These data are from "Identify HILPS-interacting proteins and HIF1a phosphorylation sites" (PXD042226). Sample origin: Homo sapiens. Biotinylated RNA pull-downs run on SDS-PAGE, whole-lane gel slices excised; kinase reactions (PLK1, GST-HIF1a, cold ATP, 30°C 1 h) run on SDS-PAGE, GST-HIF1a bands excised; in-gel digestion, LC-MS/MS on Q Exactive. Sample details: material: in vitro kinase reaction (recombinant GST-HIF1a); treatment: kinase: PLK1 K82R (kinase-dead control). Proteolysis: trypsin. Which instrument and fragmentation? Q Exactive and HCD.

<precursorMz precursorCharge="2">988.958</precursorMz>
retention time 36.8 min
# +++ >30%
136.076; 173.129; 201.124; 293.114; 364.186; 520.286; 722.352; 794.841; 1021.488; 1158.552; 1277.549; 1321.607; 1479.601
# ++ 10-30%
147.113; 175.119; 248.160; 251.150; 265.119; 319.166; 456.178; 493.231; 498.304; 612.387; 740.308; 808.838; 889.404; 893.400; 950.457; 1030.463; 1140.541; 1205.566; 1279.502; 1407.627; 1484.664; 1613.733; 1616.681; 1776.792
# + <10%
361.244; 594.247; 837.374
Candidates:
- SIYEYYHALDSDHLTK + a sodium ion in place of a proton (+21.982 Da) (site open) (prob. 90%)
Taxon: Homo sapiens
Peak annotations: b12 (1479.601); a2 (173.129); immonium Y (136.076); int. YE (293.114); b2 (201.124); y10 (1158.552); y9 (1021.488); y11 (1321.607); b3 (364.186); y6 (722.352); b13²⁺ (808.838); y12 (1484.664); y2 (248.160); b12²⁺ (740.308); y4 (498.304); b4 (493.231); int. YE-CO (265.119); y14 (1776.792); y1 (147.113); b13 (1616.681); y8 (950.457); b9 (1140.541); int. HL (251.150); int. YEY (456.178); y13 (1613.733); y7 (837.374); y3 (361.244)